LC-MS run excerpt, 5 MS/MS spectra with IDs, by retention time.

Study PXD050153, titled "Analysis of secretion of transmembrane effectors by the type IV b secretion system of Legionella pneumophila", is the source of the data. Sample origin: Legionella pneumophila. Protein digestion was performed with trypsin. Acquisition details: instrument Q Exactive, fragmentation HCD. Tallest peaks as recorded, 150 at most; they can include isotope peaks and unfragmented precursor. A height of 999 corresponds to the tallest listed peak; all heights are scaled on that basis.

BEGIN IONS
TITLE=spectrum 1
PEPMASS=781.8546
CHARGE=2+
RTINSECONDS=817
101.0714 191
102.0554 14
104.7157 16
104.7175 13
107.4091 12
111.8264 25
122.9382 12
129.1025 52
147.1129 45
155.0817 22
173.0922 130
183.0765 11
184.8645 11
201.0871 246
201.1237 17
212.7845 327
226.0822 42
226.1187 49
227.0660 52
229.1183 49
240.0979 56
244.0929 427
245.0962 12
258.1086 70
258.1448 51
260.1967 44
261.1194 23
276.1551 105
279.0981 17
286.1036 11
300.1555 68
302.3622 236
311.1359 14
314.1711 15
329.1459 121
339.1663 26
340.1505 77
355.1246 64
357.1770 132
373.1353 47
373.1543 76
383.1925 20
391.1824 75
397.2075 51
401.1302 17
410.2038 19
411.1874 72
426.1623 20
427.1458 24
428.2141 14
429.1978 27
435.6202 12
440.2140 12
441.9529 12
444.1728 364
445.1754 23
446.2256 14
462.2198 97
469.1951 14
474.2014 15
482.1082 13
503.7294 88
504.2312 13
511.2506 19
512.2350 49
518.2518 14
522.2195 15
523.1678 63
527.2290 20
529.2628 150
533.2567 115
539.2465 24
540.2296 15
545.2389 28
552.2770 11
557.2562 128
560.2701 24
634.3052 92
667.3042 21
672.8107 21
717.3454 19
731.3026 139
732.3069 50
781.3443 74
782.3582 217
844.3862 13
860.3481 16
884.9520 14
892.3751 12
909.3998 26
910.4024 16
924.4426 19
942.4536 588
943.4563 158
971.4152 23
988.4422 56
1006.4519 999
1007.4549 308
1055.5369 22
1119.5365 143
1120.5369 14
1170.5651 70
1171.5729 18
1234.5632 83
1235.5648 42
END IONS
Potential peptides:
1. AQ[Deamidated]QDLPQM[Oxidation]TAADEK (near certain, 98%)
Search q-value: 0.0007
Interpreted peaks: y1+ +K = 147.1129; y2+ +E = 276.1551; y3+ +D = 391.1824; y4+ +A = 462.2198; y5+ +A = 533.2567; y6+ +T = 634.3052; y8+ +QM[Oxidation] = 909.3998; y9+ +P = 1006.4519; y9++ = 503.7294; y10+ +L = 1119.5365; y10++ = 560.2701; y11+ +D = 1234.5632; b2+ +AQ[Deamidated] = 201.0871; b3+ +Q = 329.1459; b4+ +D = 444.1728; b5+ +L = 557.2562; y1-H2O+ = 129.1025; y2-H2O+ = 258.1448; y7-CH4SO+ = 717.3454; y8-NH3+ = 892.3751; y9-CH4SO+ = 942.4536; y9-H2O+ = 988.4422; y10-CH4SO+ = 1055.5369; y11-CH4SO+ = 1170.5651; y12-H2O++ = 672.8107; b2-H2O+ = 183.0765; b3-H2O+ = 311.1359; b4-H2O+ = 426.1623; b4-NH3+ = 427.1458; b5-H2O+ = 539.2465; b5-NH3+ = 540.2296; a2+ = 173.0922; a5+ = 529.2628; internal DL-CO = 201.1237; internal PQ = 226.1187; internal DL = 229.1183; internal QD = 244.0929; internal Q[Deamidated]Q = 258.1086; internal QDL = 357.1770; internal Q[Deamidated]QD = 373.1353; internal PQM[Oxidation] = 373.1543; internal PQM[Oxidation]T = 474.2014; internal PQM[Oxidation]TA = 545.2389; imm. Q = 101.0714; imm. E = 102.0554; internal QD iso1 = 245.0962; b4+ iso1 = 445.1754; y9++ iso1 = 504.2312; y8+ iso1 = 910.4024; y9-CH4SO+ iso1 = 943.4563; y9+ iso1 = 1007.4549; y10+ iso1 = 1120.5369; y11-CH4SO+ iso1 = 1171.5729; y11+ iso1 = 1235.5648

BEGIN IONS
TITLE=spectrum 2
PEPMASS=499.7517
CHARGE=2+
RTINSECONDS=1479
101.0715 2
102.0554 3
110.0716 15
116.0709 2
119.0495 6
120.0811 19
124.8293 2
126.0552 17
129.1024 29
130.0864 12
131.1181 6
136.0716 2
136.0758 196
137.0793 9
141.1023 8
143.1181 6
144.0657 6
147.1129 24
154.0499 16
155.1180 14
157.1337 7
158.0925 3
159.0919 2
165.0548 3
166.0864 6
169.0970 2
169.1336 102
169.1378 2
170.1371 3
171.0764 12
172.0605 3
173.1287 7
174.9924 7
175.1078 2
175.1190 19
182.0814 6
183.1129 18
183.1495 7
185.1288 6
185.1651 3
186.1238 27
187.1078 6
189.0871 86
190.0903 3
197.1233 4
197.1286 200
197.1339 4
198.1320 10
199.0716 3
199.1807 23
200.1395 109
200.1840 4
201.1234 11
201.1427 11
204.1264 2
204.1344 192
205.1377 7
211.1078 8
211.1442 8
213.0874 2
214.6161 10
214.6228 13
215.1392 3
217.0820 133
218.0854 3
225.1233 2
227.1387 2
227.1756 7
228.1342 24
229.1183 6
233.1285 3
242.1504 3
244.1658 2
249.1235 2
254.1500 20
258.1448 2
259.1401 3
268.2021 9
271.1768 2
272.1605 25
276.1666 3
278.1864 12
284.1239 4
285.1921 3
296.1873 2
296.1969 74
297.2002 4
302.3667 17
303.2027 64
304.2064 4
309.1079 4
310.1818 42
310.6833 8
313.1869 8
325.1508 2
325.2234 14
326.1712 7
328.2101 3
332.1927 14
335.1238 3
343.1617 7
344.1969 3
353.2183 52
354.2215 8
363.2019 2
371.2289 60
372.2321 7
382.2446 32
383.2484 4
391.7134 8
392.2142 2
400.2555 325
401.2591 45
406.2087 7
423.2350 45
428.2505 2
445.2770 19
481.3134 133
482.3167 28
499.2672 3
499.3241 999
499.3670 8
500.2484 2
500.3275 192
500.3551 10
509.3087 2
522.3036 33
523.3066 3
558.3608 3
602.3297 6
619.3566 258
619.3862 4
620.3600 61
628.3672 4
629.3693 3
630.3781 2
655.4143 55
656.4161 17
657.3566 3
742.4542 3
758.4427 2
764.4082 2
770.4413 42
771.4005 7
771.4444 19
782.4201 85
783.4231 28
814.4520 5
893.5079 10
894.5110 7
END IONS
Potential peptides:
1. SEYPVFTR (near certain, 98%)
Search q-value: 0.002
Cleavage: one end was not made by the enzyme
Interpreted peaks: y1+ +R = 175.1190; y2+ +T = 276.1666; y3+ +F = 423.2350; y4+ +V = 522.3036; y5+ +P = 619.3566; y5++ = 310.1818; y6+ +Y = 782.4201; y6++ = 391.7134; b2+ +SE = 217.0820; y1-NH3+ = 158.0925; y2-NH3+ = 259.1401; y3-NH3+ = 406.2087; y5-NH3+ = 602.3297; y6-H2O+ = 764.4082; b2-H2O+ = 199.0716; a2+ = 189.0871; internal PVF = 344.1969; imm. E = 102.0554; imm. F = 120.0811; imm. Y = 136.0758; imm. Y iso1 = 137.0793; a2+ iso1 = 190.0903; b2+ iso1 = 218.0854; y5++ iso1 = 310.6833; y6++ iso1 = 392.2142; y4+ iso1 = 523.3066; y5+ iso1 = 620.3600; y6+ iso1 = 783.4231

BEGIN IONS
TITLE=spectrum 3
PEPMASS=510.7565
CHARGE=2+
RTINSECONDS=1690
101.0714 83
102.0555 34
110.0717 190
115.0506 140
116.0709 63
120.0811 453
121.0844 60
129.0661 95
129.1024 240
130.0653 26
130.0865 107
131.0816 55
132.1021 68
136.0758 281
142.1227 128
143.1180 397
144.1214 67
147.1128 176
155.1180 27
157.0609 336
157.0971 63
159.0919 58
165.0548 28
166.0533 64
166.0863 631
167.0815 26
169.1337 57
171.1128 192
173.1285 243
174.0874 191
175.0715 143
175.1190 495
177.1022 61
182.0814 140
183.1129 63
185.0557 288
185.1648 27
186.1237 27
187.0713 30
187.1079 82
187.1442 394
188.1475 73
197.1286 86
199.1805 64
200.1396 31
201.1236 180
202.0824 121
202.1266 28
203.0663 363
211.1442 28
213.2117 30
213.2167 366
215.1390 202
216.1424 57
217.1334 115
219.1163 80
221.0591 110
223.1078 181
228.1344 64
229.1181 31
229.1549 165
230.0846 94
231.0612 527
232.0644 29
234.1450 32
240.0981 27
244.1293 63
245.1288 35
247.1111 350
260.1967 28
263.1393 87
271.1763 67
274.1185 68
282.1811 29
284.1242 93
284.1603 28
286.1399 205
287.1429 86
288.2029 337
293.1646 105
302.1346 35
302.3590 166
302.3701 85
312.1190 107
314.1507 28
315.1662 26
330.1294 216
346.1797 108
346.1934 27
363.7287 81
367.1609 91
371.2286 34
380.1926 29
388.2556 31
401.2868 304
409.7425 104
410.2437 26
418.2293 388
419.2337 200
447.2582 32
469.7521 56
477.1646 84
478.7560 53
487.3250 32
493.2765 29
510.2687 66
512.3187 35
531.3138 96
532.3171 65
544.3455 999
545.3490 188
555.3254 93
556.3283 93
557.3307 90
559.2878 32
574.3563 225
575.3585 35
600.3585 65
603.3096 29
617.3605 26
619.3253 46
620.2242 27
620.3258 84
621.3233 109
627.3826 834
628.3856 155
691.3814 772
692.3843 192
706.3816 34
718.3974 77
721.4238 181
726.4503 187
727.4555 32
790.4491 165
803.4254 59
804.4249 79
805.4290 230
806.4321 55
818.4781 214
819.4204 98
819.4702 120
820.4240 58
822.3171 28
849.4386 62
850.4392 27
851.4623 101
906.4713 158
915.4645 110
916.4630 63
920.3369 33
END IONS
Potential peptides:
1. DDVM[Oxidation]E[Methyl]ILR (very likely, 90%)
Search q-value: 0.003
Interpreted peaks: y1+ +R = 175.1190; y2+ +L = 288.2029; y3+ +I = 401.2868; y4+ +E[Methyl] = 544.3455; y5+ +M[Oxidation] = 691.3814; y5++ = 346.1934; y6+ +V = 790.4491; b2+ +DD = 231.0612; b3+ +V = 330.1294; b4+ +M[Oxidation] = 477.1646; b5+ +E[Methyl] = 620.2242; y2-NH3+ = 271.1763; y5-CH4SO+ = 627.3826; y6-CH4SO+ = 726.4503; b3-H2O+ = 312.1190; a2+ = 203.0663; a3+ = 302.1346; p-CH4SO++ = 478.7560; b2+ iso1 = 232.0644; y4+ iso1 = 545.3490; y5-CH4SO+ iso1 = 628.3856; y5+ iso1 = 692.3843; y6-CH4SO+ iso1 = 727.4555

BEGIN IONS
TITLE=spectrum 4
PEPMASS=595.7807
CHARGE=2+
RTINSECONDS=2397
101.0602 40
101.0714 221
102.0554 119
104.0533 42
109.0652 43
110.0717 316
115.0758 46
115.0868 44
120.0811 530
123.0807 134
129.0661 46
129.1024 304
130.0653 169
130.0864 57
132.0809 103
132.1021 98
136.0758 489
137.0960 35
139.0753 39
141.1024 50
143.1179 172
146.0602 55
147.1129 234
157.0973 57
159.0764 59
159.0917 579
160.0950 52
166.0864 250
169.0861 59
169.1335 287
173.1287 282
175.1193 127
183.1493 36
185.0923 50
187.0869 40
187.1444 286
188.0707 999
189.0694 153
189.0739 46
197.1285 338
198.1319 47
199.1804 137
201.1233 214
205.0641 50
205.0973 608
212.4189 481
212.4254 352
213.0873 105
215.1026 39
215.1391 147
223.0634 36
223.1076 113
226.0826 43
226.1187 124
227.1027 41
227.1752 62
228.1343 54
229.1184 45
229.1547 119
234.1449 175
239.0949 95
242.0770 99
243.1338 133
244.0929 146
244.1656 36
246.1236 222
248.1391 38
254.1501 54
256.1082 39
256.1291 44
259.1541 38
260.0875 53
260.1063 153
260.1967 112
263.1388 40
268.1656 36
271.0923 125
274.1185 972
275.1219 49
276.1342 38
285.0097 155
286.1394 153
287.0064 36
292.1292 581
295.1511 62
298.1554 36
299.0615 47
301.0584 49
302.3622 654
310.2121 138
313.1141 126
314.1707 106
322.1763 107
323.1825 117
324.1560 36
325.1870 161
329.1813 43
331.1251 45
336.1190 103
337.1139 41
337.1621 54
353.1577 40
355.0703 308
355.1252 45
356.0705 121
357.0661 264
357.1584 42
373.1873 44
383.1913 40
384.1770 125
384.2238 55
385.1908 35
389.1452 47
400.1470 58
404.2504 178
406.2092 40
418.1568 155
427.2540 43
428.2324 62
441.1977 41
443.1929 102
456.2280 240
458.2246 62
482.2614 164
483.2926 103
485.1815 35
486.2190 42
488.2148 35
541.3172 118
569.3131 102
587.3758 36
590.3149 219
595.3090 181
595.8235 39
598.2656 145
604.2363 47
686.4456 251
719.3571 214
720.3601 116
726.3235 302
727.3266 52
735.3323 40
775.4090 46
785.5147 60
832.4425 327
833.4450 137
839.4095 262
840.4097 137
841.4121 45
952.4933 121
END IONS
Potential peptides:
1. MGAPVIGDSASW (near certain, 99%)
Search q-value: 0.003
Cleavage: one end was not made by the enzyme
Interpreted peaks: y1+ +W = 205.0973; y2+ +S = 292.1292; y7+ = 735.3323; b2+ +MG = 189.0694; b3+ +A = 260.1063; b4+ +P = 357.1584; b5+ +V = 456.2280; b6+ +I = 569.3131; y1-H2O+ = 187.0869; y2-H2O+ = 274.1185; y6-H2O+ = 604.2363; a5+ = 428.2324; a6+ = 541.3172; imm. M = 104.0533; imm. W = 159.0917; imm. W iso1 = 160.0950; y2-H2O+ iso1 = 275.1219

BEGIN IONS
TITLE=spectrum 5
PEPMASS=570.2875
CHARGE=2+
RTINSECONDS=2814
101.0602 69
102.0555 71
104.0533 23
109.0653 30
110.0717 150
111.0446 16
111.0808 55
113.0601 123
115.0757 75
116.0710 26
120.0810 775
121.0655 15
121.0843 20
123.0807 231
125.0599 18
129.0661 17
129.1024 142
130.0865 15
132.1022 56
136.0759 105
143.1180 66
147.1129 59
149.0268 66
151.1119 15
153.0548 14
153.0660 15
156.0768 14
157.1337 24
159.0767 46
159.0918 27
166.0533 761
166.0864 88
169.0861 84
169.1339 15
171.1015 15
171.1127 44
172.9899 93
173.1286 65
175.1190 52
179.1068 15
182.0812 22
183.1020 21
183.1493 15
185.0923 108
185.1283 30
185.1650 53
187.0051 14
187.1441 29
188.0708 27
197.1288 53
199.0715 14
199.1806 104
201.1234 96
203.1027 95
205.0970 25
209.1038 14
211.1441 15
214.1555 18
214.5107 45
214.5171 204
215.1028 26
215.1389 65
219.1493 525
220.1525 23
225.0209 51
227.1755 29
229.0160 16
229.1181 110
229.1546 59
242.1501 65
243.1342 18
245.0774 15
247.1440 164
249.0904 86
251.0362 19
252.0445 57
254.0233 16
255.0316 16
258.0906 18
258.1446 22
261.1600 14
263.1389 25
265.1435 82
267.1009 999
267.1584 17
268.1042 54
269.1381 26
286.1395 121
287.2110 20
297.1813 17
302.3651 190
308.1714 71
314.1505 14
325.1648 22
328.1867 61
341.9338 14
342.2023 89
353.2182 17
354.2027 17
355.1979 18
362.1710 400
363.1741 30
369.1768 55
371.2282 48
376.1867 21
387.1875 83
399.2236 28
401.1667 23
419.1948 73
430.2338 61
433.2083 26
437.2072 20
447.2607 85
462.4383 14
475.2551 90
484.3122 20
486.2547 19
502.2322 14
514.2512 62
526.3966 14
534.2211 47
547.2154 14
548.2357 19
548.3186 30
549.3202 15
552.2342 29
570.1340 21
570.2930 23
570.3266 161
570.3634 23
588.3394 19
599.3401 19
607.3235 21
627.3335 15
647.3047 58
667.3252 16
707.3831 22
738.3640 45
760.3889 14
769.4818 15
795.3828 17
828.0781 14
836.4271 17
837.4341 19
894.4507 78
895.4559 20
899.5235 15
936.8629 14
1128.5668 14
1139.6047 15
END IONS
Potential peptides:
1. FVDLIDGITM[Oxidation] (near certain, 99%)
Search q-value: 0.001
Cleavage: one end was not made by the enzyme
Interpreted peaks: y1+ +M[Oxidation] = 166.0533; y2+ +T = 267.1009; y4+ +GI = 437.2072; y5+ +D = 552.2342; b2+ +FV = 247.1440; b3+ +D = 362.1710; b4+ +L = 475.2551; b5+ +I = 588.3394; b7+ +DG = 760.3889; y1-CH4SO+ = 102.0555; y2-CH4SO+ = 203.1027; y2-H2O+ = 249.0904; y4-H2O+ = 419.1948; y5-H2O+ = 534.2211; y6-H2O+ = 647.3047; a2+ = 219.1493; a4+ = 447.2607; internal GI-CO = 143.1180; internal GI = 171.1127; internal IT-CO = 187.1441; internal IT-H2O = 197.1288; internal LI-CO = 199.1806; internal DL-CO = 201.1234; internal VD = 215.1028; internal IT = 215.1389; internal LI = 227.1755; internal DL = 229.1181; internal IDG = 286.1395; internal VDL = 328.1867; internal DLI = 342.2023; internal DGIT = 387.1875; internal LIDG = 399.2236; imm. M = 104.0533; imm. F = 120.0810; imm. F iso1 = 121.0843; a2+ iso1 = 220.1525; y2+ iso1 = 268.1042; b3+ iso1 = 363.1741